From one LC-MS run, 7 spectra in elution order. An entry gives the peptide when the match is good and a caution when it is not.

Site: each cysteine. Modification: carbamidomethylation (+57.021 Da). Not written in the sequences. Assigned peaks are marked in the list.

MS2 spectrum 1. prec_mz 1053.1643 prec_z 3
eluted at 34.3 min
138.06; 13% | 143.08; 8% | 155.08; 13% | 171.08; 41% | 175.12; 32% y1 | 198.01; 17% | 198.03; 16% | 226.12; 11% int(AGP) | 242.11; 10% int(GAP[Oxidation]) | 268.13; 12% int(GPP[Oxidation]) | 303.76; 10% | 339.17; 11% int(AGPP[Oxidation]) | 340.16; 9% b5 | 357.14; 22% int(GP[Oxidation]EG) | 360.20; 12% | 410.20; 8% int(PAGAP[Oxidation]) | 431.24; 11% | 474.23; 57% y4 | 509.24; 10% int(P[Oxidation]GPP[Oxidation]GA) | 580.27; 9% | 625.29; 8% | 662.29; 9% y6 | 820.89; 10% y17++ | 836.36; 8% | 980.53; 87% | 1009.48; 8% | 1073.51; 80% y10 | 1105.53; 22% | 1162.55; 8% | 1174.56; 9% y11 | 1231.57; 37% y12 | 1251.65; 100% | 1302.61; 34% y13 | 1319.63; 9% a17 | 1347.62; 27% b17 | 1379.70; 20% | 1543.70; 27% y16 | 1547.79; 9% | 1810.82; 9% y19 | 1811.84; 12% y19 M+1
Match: GGAGPP[Oxidation]GP[Oxidation]EGGKGPAGAP[Oxidation]GPP[Oxidation]GAAGTP[Oxidation]GLQGMP[Oxidation]GER
Assignment confidence: very low
Alternative assignments: GGAGPP[Oxidation]GPEGGKGP[Oxidation]AGAP[Oxidation]GPP[Oxidation]GAAGTP[Oxidation]GLQGMP[Oxidation]GER (very low)
The peaks do not settle the modification site.

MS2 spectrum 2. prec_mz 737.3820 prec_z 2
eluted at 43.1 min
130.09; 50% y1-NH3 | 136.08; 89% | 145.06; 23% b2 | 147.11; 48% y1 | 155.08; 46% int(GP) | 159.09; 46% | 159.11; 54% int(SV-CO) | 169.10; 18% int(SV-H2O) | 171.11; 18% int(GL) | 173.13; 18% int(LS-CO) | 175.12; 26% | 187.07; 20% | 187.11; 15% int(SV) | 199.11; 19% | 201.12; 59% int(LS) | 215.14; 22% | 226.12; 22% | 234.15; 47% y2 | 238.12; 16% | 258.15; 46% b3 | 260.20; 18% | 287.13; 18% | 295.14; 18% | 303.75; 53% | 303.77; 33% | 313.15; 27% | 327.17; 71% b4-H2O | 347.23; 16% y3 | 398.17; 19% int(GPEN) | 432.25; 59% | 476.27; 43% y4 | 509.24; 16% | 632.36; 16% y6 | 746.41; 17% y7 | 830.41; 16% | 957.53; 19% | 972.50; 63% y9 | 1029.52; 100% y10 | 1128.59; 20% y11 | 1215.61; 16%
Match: SGLSVGPENGVELSK as its M+1 isotope
Assignment confidence: fairly high

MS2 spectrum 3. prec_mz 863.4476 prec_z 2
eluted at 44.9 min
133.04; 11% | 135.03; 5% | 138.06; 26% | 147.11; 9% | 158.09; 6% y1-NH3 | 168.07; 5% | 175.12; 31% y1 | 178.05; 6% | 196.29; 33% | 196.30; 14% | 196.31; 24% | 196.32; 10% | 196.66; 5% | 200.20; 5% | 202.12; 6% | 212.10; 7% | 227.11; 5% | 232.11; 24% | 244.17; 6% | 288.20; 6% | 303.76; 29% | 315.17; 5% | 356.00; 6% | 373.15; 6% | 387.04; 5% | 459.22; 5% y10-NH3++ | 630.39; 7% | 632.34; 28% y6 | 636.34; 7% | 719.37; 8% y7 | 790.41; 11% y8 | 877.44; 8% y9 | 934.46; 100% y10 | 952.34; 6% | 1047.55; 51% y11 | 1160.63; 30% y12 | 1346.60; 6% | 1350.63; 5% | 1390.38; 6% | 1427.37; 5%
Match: FSSSRLLGSASPSSSVR as its M+1 isotope
Assignment confidence: fairly high

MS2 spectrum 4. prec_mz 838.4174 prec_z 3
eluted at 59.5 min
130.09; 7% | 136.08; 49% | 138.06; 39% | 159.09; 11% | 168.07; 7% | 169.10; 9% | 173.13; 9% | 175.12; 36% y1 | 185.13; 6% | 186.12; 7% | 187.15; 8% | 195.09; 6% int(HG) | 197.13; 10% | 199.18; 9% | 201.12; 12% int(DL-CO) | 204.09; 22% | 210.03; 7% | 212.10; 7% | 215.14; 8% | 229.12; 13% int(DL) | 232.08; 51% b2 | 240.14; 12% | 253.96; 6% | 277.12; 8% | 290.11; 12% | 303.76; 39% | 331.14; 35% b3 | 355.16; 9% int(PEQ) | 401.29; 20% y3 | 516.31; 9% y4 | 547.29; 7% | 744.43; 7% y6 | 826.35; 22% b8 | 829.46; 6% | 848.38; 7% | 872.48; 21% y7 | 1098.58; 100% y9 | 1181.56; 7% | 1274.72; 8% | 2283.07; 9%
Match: ACVVHGSDLKDMTPEQLDDILR as its M+1 isotope
Assignment confidence: fairly high

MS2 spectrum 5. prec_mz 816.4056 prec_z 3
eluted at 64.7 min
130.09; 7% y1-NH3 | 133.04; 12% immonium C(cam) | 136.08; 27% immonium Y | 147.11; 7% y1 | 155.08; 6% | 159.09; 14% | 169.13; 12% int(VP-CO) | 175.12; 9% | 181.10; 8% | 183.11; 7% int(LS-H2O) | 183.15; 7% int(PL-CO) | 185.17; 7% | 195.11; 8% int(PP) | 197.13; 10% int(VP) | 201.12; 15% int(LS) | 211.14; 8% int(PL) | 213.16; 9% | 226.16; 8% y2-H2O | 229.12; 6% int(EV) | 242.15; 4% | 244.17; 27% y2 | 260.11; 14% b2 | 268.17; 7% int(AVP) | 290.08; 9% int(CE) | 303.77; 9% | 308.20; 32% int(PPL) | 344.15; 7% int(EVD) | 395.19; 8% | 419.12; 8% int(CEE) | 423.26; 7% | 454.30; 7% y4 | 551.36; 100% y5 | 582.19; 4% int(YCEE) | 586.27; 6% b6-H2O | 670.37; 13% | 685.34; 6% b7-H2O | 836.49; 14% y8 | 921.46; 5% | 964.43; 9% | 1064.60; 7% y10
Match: VCLSGSVYCEEVDIDAVPPLPK
Assignment confidence: fairly high

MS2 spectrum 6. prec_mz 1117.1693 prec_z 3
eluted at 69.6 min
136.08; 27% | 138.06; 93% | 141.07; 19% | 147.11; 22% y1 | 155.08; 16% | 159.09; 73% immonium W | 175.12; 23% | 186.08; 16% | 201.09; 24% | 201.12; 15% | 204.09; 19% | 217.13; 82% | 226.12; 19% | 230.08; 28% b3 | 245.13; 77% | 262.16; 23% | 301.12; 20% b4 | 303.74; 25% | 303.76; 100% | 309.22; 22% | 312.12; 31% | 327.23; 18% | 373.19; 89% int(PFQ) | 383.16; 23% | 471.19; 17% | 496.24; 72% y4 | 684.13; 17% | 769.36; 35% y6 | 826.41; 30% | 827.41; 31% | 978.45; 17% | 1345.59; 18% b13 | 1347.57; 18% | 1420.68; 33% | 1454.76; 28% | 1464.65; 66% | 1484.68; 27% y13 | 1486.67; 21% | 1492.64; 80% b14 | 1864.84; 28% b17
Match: DGGAWGTEQRESAFPFQP[Oxidation]GSVMEVCISFDK as its M+1 isotope
Assignment confidence: medium
Alternative assignments: DGGAWGTEQRESAFPFQPGSVM[Oxidation]EVCISFDK as its M+1 isotope (very low)
The peaks do not settle the modification site.

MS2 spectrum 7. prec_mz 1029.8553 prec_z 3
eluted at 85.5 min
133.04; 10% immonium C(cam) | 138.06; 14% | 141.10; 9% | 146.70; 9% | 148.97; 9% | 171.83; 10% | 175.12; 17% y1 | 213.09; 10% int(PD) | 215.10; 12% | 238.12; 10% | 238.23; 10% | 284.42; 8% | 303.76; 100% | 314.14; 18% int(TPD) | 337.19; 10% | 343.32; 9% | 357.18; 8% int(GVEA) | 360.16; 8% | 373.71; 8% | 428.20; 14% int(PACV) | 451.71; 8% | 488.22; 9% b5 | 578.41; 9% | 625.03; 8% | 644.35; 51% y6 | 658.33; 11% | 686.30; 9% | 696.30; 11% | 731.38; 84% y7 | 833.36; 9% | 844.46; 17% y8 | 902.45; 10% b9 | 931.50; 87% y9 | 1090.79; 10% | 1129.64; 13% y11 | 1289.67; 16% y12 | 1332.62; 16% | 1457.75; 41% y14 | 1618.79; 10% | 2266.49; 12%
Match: MGVEAVMALLEATPDTPACVVSLSGNQAVR as its M+1 isotope
Assignment confidence: fairly high

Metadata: Sample source (organism): Equus caballus. Sample conditions: material: dental pulp of cheek tooth; extract: guanidine hydrochloride extract. The digestion used trypsin. Spectrometer: Q Exactive HF.